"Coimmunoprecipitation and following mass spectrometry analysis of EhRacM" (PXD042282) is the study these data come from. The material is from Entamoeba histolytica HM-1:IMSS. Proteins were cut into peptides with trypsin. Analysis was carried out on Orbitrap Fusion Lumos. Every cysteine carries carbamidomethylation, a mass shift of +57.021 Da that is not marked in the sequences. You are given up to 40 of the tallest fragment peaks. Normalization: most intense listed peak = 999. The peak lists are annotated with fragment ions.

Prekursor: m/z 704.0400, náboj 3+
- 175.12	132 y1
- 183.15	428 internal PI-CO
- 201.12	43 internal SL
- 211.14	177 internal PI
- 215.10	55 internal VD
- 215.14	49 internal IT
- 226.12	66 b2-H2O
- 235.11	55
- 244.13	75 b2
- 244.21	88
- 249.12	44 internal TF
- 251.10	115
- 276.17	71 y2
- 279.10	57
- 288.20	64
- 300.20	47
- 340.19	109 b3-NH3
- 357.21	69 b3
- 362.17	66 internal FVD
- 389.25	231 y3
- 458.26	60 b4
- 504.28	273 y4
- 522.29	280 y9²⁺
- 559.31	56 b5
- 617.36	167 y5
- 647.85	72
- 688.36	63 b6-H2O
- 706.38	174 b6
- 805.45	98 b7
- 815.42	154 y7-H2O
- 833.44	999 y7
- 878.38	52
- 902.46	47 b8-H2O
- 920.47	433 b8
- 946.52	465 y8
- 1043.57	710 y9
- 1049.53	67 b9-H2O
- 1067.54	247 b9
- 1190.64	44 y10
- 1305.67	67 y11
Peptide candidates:
* DKITTFVDFPIESLDLTR: 99%
PTMs: none
Theoretical neutral mass: 2109.0994 Da
Error: -0.6 ppm
Species: Entamoeba histolytica
Stretches of unproven order: D1-K2, E12-S13